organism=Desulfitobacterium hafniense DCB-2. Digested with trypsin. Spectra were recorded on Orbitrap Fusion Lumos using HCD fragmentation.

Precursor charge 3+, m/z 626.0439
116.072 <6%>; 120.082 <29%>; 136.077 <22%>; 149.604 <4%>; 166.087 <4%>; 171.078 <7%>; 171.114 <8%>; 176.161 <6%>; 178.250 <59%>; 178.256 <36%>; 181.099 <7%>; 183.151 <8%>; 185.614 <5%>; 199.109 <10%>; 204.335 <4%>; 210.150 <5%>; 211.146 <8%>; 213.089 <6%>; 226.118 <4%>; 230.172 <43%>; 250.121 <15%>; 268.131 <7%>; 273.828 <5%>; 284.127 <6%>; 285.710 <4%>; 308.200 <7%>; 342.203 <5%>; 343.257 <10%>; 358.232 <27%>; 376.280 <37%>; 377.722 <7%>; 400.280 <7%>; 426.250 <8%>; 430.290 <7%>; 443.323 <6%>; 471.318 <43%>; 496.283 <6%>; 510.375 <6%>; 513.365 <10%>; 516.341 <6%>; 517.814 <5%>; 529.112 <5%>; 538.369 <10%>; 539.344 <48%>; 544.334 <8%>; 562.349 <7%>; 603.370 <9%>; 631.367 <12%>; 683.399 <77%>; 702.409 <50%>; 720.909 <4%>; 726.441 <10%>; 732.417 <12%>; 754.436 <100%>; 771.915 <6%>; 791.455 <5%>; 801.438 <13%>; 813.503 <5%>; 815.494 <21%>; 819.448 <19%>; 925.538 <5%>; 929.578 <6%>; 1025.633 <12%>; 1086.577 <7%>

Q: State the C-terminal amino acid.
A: Lysine (K)

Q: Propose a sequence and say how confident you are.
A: (tmt)-QLPDAPPLLYYK(tmt) (near certain)

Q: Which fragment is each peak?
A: 754.436 is b5 | 683.399 is b4 | 702.409 is y3 | 539.344 is y2 | 471.318 is b2 | 230.172 is cleaved tag | 376.280 is y1 | 358.232 is b1 | 136.077 is immonium Y | 815.494 is y4 | 1025.633 is y6 | 726.441 is a5 | 183.151 is internal LP-CO | 211.146 is internal LP | 308.200 is internal PPL | 213.089 is internal PD | 443.323 is a2 | 284.127 is internal PDA

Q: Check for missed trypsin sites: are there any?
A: It has none.

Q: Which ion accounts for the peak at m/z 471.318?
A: At m/z 471.318: b2, corresponding to the first 2 residues (QL), charge 1+.

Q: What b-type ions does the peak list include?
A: b1, b2, b4 and b5.